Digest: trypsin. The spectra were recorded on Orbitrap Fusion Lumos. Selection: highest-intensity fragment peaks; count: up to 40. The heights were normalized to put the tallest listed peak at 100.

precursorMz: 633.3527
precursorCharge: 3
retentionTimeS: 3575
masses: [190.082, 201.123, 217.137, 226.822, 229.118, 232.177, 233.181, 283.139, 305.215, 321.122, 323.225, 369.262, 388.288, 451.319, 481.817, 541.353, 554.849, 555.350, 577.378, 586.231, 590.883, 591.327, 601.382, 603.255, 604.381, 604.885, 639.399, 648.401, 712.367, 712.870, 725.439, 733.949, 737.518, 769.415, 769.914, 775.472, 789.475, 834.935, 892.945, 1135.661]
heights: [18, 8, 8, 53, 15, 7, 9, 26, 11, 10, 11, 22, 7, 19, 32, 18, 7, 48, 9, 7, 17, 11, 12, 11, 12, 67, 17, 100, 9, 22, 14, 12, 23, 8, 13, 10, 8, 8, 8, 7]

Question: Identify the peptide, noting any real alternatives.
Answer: [TMTpro]-K[TMTpro]PQFVSPGQMGN
Match confidence: 0.99

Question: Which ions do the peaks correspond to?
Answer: [(190.082, "y2"), (283.139, "int PGQ"), (305.215, "cleaved tag"), (321.122, "y3"), (369.262, "b1^2"), (481.817, "b3^2"), (555.350, "b4^2"), (586.231, "y6-NH3"), (603.255, "y6"), (604.885, "b5^2"), (639.399, "b6-H2O^2"), (648.401, "b6^2"), (725.439, "b8^2"), (737.518, "b1"), (789.475, "b9^2")]

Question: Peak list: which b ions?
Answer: b1, b3, b4, b5, b6, b8 and b9.

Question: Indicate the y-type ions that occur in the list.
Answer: y2, y3 and y6.

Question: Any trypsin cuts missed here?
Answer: None.